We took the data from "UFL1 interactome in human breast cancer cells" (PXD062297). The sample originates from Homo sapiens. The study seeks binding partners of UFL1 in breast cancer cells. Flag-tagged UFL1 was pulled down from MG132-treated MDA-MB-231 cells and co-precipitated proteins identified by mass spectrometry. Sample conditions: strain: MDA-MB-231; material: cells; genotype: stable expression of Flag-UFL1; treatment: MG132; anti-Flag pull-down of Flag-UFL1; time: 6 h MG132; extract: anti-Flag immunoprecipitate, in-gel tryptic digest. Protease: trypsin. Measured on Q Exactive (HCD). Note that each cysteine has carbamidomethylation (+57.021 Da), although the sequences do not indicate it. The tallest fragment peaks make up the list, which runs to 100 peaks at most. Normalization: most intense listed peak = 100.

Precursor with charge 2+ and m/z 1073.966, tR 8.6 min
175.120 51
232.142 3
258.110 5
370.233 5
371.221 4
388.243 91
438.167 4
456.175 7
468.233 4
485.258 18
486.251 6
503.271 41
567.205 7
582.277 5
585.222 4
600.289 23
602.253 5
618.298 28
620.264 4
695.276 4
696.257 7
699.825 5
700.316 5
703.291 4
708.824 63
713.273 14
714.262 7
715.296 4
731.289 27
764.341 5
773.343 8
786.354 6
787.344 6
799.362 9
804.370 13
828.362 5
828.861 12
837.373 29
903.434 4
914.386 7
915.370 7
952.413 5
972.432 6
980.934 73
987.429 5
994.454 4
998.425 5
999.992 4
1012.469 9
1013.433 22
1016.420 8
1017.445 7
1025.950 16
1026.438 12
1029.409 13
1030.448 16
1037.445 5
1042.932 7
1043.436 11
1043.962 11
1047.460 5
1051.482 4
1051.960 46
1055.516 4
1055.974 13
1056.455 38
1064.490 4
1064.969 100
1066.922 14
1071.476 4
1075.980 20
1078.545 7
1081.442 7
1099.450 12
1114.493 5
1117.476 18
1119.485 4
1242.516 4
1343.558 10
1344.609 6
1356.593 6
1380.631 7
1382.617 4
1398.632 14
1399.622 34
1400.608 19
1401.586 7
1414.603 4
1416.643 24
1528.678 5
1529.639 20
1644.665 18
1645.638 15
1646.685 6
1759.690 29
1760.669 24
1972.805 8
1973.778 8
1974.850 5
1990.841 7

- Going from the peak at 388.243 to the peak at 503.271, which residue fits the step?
  Here the gap is 115.028, a match for aspartate (D) with its residue mass of 115.027.

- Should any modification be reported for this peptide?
  No modification to report.

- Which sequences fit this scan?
  1. GEGTEQEPSTTPEADDDGRR (prob. 0.99)

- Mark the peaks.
  175.120	y1
388.243	y3
503.271	y4
618.298	y5
804.370	y7
1030.448	y9
1416.643	y13
708.824	y13++
773.343	y14++
837.373	y15++
952.413	y17++
980.934	y18++
602.253	b6
731.289	b7
915.370	b9
1016.420	b10
1117.476	b11
1343.558	b13
1414.603	b14
1529.639	b15
1644.665	b16
1759.690	b17
1972.805	b19
370.233	y3-H2O
371.221	y3-NH3
485.258	y4-H2O
486.251	y4-NH3
600.289	y5-H2O
786.354	y7-H2O
787.344	y7-NH3
1013.433	y9-NH3
1114.493	y10-NH3
1398.632	y13-H2O
1399.622	y13-NH3
699.825	y13-H2O++
700.316	y13-NH3++
1528.678	y14-NH3
764.341	y14-H2O++
828.362	y15-H2O++
828.861	y15-NH3++
972.432	y18-NH3++
456.175	b5-H2O
585.222	b6-NH3
713.273	b7-H2O
714.262	b7-NH3
998.425	b10-H2O
1099.450	b11-H2O
703.291	a7
1064.969	p-H2O++
258.110	internal EQ

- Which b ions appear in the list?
  b6, b7, b9, b10, b11, b13, b14, b15, b16, b17 and b19.